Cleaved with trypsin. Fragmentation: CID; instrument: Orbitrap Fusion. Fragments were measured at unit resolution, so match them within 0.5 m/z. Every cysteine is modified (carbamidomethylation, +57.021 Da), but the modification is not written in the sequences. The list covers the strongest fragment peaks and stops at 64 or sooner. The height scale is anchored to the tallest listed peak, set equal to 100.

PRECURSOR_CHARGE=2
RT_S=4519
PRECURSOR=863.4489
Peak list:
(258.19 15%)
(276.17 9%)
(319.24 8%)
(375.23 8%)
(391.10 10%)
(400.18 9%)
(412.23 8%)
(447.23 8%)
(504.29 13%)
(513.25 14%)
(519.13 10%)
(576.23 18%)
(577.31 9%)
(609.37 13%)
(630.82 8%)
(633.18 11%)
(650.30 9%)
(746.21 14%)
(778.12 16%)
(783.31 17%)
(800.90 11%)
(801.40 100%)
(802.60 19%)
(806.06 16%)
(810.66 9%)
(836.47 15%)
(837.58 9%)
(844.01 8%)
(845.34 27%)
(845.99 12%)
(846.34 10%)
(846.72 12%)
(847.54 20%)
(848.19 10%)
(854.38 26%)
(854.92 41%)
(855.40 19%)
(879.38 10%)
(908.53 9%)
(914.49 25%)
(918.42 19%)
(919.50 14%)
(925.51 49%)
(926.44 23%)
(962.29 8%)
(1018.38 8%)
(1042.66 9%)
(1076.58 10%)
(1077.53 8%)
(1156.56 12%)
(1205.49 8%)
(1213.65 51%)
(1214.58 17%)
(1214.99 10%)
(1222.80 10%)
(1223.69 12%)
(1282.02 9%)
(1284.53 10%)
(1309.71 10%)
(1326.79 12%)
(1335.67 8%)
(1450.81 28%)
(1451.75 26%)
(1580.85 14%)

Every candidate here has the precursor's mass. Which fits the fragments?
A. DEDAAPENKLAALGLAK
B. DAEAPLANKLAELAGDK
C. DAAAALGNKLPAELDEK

C fits best. Looking at matched b and y ions, we get 2 for A, 3 for B and 18 for C.

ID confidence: 99%
Fragment matches: 801.40 (y7), 1213.65 (y11), 925.51 (b10), 854.92 (precursor-H2O(2+)), 1450.81 (b15 or y14-H2O), 914.49 (y8), 926.44 (b10 13C), 802.60 (y7 13C), 1214.58 (y11 13C), 806.06 (y16(2+)), 258.19 (b3 or y2-H2O), 513.25 (b6), 504.29 (y4), 1156.56 (y10), 1326.79 (y12), 633.18 (y5), 1076.58 (b12-NH3), 391.10 (y3), 1309.71 (y12-NH3), 908.53 (b10-NH3), 400.18 (b5), 276.17 (y2), 1042.66 (y9), 1077.53 (b12-NH3 13C), 1335.67 (b14)